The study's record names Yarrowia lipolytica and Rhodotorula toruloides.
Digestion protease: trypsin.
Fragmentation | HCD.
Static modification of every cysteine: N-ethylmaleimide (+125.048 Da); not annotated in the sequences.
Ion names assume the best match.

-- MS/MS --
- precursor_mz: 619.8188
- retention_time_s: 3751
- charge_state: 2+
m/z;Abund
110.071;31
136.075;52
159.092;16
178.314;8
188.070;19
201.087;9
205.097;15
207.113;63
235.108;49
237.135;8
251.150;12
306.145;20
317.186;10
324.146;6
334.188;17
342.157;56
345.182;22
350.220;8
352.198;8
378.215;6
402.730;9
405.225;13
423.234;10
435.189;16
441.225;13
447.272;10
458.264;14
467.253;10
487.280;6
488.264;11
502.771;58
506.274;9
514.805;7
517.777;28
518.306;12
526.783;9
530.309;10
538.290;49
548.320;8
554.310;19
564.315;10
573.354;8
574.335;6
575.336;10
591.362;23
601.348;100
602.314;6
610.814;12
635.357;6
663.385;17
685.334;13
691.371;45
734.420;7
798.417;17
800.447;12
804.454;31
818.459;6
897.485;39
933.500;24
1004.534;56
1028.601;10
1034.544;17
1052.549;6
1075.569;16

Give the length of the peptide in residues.
The peptide is 10 residues long.

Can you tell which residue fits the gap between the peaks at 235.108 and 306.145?
The residue matching the gap of 71.037 is alanine (A), residue mass 71.037.

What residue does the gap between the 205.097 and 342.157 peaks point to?
Gap: 137.060 | Match: histidine (H) | Residue mass: 137.059

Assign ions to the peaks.
205.097 [y1 +W], 342.157 [y2 +H], 441.225 [y3 +V], 554.310 [y4 +L], 691.371 [y5 +H], 804.454 [y6 +L], 402.730 [y6++], 933.500 [y7 +E], 467.253 [y7++], 1004.534 [y8 +A], 502.771 [y8++], 1075.569 [y9 +A], 538.290 [y9++], 235.108 [b2 +YA], 306.145 [b3 +A], 435.189 [b4 +E], 685.334 [b6 +LH], 798.417 [b7 +L], 897.485 [b8 +V], 1034.544 [b9 +H], 517.777 [b9++], 324.146 [y2-H2O], 207.113 [a2], 610.814 [precursor-H2O++], 201.087 [int(AE)], 237.135 [int(VH)], 251.150 [int(LH)], 350.220 [int(HLV)], 487.280 [int(HLVH)], 110.071 [H immonium], 136.075 [Y immonium], 159.092 [W immonium]

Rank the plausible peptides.
- YAAELHLVHW | high, 99%

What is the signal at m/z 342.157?
Peak m/z 342.157 -> y2: the last 2 residues (HW), charge 1+.

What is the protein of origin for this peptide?
Carbonic anhydrase 2 (CA2, P00921, Bos taurus), residues 114 to 123.

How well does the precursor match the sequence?
From the calculated m/z, 619.8195, an error of -1.1 ppm follows.